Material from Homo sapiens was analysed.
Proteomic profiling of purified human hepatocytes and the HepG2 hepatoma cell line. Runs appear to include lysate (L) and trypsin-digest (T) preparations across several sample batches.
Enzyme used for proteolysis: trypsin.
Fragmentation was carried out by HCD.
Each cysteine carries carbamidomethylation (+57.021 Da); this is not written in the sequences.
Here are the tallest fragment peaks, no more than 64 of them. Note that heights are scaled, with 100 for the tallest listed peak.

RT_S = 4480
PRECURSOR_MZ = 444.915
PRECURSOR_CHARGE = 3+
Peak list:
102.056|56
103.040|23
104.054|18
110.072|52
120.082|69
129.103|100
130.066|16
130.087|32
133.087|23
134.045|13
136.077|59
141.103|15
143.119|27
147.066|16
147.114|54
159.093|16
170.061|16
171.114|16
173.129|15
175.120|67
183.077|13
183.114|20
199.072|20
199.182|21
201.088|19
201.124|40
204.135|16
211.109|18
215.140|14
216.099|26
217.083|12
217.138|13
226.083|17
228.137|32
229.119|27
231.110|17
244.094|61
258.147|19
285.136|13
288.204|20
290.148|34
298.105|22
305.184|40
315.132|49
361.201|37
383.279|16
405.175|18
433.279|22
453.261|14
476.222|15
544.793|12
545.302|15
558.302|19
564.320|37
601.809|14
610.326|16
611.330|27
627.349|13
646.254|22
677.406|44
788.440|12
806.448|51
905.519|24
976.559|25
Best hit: INEAVELMKTGK (99%)
Modified residues: none; Calculated monoisotopic mass: 1331.7119 Da; Bond coverage: 11 of 11; Species: Homo sapiens; Neutral mass: 1331.723 Da; Residues whose order the peaks leave open: none
Fragment assignments:
m/z 102.06: imm(E)
m/z 104.05: imm(M)
m/z 129.10: y1-H2O
m/z 130.09: y1-NH3
m/z 147.11: y1
m/z 204.14: y2
m/z 211.11: b2-NH3
m/z 228.14: b2
m/z 305.18: y3
m/z 315.13: int. NEA
m/z 433.28: y4
m/z 453.26: y8 2+
m/z 544.79: y10-NH3 2+
m/z 564.32: y5
m/z 601.81: y11-NH3 2+
m/z 610.33: y11 2+
m/z 677.41: y6
m/z 788.44: y7-H2O
m/z 806.45: y7
m/z 905.52: y8
m/z 976.56: y9